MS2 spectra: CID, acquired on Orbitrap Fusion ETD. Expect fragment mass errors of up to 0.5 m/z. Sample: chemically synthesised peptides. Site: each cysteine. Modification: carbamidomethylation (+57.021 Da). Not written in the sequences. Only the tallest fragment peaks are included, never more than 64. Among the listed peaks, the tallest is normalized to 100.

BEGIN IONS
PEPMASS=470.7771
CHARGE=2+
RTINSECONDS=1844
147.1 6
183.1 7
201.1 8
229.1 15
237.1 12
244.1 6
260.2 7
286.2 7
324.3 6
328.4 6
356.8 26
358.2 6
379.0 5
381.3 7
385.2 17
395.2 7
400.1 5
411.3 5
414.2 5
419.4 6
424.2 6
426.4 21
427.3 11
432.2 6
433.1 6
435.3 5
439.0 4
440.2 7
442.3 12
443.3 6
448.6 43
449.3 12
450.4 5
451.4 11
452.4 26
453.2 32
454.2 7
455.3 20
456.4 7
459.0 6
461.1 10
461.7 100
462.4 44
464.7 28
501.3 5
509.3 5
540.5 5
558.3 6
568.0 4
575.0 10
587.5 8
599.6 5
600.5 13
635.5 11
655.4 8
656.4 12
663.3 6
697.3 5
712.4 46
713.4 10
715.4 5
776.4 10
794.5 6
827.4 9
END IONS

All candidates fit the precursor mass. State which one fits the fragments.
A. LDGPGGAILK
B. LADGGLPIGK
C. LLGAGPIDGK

Best fit: A
Tally of matched b and y ions: 15 for A, 6 for B and 7 for C.

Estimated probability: 0.99
Peak assignments: 147.1: y1, 201.1: a2, 229.1: b2, 260.2: y2, 286.2: b3, 356.8: y8²⁺, 426.4: y4-H2O, 440.2: b5, 461.7: prec-H2O²⁺, 501.3: y5, 558.3: y6, 655.4: y7, 663.3: b8-H2O, 712.4: y8, 713.4: y8 iso1, 776.4: b9-H2O, 794.5: b9, 827.4: y9